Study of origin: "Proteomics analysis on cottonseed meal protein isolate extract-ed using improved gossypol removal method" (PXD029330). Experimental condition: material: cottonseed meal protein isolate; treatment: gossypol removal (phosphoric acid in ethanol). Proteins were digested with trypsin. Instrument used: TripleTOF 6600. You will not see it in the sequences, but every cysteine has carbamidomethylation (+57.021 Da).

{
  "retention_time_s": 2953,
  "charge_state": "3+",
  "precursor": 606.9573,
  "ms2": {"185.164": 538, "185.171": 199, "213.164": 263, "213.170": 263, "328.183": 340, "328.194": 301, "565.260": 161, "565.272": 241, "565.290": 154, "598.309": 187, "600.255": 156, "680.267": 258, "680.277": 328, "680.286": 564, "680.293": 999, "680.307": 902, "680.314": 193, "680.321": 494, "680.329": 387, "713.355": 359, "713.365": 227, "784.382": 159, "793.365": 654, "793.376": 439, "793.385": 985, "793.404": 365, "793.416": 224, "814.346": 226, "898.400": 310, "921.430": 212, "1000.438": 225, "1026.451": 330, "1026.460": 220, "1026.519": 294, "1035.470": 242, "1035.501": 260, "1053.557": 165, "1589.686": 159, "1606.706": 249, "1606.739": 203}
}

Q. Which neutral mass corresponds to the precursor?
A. In daltons, 1817.850, from (m/z − 1.00728) × 3.

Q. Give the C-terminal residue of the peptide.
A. That is arginine (R).

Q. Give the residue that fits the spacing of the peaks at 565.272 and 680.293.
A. The spacing comes out at 115.021. That corresponds to aspartate (D), residue mass 115.027.

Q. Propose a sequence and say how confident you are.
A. LVDVGNDANQLDENFR 99%

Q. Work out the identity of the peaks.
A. 565.272 y4, 680.293 y5, 793.385 y6, 921.430 y7, 1035.470 y8, 1606.706 y14, 213.164 b2, 328.183 b3, 598.309 b6, 713.355 b7, 784.382 b8, 1589.686 y14-NH3, 185.164 a2

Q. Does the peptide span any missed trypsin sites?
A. Zero missed sites.

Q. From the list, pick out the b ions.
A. b2, b3, b6, b7 and b8.

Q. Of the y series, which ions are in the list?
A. y4, y5, y6, y7, y8 and y14.

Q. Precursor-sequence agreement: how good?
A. The m/z calculates to 606.9587, so the error is -2.4 ppm.